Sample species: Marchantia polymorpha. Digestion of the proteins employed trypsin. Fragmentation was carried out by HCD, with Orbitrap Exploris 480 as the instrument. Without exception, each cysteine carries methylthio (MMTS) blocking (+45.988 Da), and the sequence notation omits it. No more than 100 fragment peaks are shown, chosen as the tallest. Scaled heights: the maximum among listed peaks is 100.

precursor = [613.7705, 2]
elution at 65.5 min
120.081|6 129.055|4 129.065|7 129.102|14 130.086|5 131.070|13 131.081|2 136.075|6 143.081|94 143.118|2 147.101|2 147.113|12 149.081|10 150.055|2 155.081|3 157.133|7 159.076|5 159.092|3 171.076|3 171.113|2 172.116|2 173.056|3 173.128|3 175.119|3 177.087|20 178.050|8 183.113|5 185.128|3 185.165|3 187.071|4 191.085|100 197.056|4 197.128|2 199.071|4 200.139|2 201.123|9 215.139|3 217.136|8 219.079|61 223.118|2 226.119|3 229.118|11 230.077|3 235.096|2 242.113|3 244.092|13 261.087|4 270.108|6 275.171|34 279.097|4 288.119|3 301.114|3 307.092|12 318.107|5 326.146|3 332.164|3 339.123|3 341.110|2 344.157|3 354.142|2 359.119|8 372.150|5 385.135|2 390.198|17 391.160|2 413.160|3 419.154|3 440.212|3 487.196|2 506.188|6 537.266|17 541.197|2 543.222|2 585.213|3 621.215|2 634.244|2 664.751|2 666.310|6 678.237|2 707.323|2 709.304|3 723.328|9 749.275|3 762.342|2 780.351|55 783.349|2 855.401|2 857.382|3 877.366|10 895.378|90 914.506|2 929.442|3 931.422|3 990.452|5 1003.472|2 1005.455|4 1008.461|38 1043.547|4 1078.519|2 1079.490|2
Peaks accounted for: 120.081 (immonium F), 129.065 (int. GA), 129.102 (y1-18), 130.086 (y1-17), 147.113 (y1), 159.076 (int. GE-28), 173.056 (int. DG), 187.071 (int. GE), 191.085 (a2), 200.139 (y2-18), 201.123 (y2-17), 219.079 (b2), 229.118 (int. ID), 230.077 (int. DGG), 244.092 (int. GGE), 275.171 (y3), 332.164 (b3), 359.119 (int. DGGE), 390.198 (y4), 391.160 (int. GGEF), 537.266 (y5), 543.222 (b6-18), 666.310 (y6), 723.328 (y7), 762.342 (y8-18), 780.351 (y8), 877.366 (y9-18), 895.378 (y9), 990.452 (y10-18), 1008.461 (y10)
Peptide: SMIDGGEFDGAK, almost certain, 99%
Formula: C51H79N13O20S
Explained intensity: 60%
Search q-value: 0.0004
Protein: NADPH-protochlorophyllide oxidoreductase (AXG93_3825s1070, A0A176W842)
Residues: 264-275
Observed mass: 1225.526 Da
Order taken from the database: S1-M2, G10-A11